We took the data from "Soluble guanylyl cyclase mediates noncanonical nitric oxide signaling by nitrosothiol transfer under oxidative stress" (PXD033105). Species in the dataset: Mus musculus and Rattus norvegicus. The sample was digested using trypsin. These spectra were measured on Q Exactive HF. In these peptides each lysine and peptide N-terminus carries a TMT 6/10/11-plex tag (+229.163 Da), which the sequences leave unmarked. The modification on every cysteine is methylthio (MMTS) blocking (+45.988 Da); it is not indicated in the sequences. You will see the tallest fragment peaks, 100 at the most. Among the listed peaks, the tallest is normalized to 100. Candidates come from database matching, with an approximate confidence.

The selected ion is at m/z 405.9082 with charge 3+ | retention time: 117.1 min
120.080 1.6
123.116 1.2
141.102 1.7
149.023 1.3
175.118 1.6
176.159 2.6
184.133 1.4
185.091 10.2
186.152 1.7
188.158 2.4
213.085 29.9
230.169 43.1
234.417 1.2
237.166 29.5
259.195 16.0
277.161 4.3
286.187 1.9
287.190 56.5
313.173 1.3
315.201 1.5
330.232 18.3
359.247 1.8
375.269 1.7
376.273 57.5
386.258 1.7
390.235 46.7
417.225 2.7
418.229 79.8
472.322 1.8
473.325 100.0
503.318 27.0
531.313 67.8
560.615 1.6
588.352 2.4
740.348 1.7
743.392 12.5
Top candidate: GMLPDPK
Est. probability: 99%
Bond coverage: 6 of 6
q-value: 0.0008
Annotated peaks: int(PD-CO) (185.091), int(PD) (213.085), whole tag (230.169), y2++ (237.166), a1 (259.195), b1 (287.190), y1-NH3 (359.247), y1 (376.273), a2 (390.235), b2 (418.229), y2 (473.325), a3 (503.318), b3 (531.313), y3 (588.352), b5 (743.392)